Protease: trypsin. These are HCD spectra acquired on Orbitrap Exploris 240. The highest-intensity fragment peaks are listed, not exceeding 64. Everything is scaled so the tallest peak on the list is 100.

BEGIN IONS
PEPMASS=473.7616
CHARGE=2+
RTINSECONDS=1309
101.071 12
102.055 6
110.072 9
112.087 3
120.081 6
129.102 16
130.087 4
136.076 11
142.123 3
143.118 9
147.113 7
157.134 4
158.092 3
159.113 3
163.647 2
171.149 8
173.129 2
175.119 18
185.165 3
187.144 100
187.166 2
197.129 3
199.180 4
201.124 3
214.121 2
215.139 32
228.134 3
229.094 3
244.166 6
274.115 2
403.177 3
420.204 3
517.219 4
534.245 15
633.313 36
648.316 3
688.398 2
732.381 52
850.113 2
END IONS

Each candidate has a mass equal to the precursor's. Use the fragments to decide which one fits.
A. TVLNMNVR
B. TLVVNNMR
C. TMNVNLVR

B fits best. The matched b and y ions number 3 for A, 6 for B and 1 for C.

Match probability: 99%
Fragment annotation: imm R-NH3 at 112.09, y1-NH3 at 158.09, y1 at 175.12, a2 at 187.14, b2-H2O at 197.13, int VN at 214.12, b2 at 215.14, int NN at 229.09, y3-NH3 at 403.18, y3 at 420.20, y4-NH3 at 517.22, y4 at 534.25, y5 at 633.31, y6 at 732.38